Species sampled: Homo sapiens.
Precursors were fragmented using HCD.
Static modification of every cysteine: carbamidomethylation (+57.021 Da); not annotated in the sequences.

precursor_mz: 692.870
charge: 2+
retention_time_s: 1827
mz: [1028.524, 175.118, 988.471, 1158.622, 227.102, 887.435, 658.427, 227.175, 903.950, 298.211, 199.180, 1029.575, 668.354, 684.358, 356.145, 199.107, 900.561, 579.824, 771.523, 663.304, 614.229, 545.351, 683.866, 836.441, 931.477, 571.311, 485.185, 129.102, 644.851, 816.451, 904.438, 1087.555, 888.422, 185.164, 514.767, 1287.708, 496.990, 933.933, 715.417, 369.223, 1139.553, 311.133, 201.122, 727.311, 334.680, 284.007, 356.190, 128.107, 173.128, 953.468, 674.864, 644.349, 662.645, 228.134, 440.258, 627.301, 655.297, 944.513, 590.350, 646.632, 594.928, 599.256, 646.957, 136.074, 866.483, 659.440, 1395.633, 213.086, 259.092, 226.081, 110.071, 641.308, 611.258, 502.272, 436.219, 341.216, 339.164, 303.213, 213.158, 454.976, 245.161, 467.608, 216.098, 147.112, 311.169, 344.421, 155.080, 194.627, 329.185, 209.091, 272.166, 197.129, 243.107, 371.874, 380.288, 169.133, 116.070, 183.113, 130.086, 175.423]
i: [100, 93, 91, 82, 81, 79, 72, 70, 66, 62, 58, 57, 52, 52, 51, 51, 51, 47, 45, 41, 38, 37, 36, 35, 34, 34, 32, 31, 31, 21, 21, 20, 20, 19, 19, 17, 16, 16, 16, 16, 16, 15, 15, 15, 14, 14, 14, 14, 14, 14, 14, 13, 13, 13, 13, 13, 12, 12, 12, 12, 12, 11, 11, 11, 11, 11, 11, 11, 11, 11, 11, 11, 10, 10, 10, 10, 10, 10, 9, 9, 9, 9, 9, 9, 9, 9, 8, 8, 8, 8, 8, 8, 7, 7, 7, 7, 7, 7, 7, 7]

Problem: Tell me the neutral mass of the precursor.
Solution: In daltons, 1383.725, from (m/z − 1.00728) × 2.

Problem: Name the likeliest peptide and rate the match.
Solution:
1) PEEEEILNKKR [0.99]

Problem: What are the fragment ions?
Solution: {"y1+": 175.118, "y2+": 303.213, "y4+": 545.351, "y5+": 658.427, "y6+": 771.523, "y7+": 900.561, "y9++": 579.824, "y10++": 644.349, "b2+": 227.102, "b3+": 356.145, "b4+": 485.185, "b5+": 614.229, "b6+": 727.311, "y9-NH3++": 571.311, "b2-H2O+": 209.091, "a2+": 199.107, "p-H2O++": 683.866, "p-NH3++": 684.358, "int ILN": 341.216}

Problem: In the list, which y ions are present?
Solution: y1, y2, y4, y5, y6, y7, y9 and y10.

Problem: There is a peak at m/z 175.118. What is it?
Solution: m/z 175.118 is identified as y1+, representing the last residue (R), charge 1+.